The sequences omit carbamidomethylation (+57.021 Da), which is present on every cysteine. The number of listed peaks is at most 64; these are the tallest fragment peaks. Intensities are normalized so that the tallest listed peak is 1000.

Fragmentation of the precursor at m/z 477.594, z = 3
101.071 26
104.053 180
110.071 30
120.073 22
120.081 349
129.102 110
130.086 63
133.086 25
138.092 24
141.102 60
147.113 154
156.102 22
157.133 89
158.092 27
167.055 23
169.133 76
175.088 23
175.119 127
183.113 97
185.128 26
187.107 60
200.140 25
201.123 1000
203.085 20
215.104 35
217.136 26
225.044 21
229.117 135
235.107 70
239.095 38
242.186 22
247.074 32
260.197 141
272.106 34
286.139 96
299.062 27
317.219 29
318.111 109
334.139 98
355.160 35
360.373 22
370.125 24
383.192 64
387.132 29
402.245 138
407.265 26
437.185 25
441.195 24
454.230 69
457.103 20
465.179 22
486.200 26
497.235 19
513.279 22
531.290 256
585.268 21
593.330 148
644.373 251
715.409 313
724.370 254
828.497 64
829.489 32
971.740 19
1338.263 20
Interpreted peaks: 104.05 = imm M, 158.09 = y1-NH3, 175.12 = y1, 187.11 = a2, 215.10 = b2, 286.14 = b3, 318.11 = DAM internal, 402.25 = y3, 486.20 = b5-H2O, 513.28 = y4-H2O, 531.29 = y4, 585.27 = b6-H2O, 644.37 = y5, 715.41 = y6, 828.50 = y7
Proposed sequence: VDAMSVLALENLR [firm]
Modified residues: none | Chemical formula: C61H107N17O20S | Matched intensity: 31% | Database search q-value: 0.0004 | Protein: Flavin-dependent thymidylate synthase (thyX, A0A7K1NZK2) | Taxon: Helicobacter pylori | Order taken from the database: V1-D2, M4-V6, N11-L12

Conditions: The sample: organism: Helicobacter pylori. Protease used: trypsin.